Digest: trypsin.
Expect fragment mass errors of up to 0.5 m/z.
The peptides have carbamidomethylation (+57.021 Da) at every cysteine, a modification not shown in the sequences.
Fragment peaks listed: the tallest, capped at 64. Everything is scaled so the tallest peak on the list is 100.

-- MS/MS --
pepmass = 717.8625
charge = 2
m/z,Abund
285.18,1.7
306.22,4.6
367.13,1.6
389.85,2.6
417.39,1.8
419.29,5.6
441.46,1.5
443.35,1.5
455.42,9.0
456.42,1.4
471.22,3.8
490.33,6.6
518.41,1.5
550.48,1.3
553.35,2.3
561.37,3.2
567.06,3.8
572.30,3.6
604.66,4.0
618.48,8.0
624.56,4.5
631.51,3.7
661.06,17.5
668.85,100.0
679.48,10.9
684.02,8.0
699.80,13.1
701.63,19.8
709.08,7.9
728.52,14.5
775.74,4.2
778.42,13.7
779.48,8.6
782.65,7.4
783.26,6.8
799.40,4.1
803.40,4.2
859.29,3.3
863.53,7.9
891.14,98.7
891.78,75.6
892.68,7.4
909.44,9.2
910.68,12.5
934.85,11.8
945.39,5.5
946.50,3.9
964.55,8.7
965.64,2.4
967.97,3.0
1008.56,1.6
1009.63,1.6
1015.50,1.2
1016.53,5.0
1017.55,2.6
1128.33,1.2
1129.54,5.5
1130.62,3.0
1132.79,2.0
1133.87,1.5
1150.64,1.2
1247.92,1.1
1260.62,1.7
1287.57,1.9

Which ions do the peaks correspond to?
306.22 y2, 419.29 y3, 490.33 y4, 561.37 y5, 618.48 y6, 863.53 y9, 964.55 y10, 661.06 y13 2+, 285.18 b3, 471.22 b4, 572.30 b5, 945.39 b10, 1016.53 b11, 1129.54 b12, 1260.62 b13, 799.40 b8-H2O, 709.08 precursor-H2O 2+, 965.64 y10 isotope, 1017.55 b11 isotope, 1130.62 b12 isotope

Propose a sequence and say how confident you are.
#1 (+43.01)-ALGWTGSTGAALMR, 90%

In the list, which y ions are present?
y2, y3, y4, y5, y6, y9, y10 and y13.

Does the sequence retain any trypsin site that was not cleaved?
None were missed.

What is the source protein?
Cytoplasmic 60S subunit biogenesis factor ZNF622 (ZNF622, Q969S3, Homo sapiens), residues 428 to 441.

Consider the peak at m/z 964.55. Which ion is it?
m/z 964.55 = y10; the last 10 residues (TGSTGAALMR), charge 1+.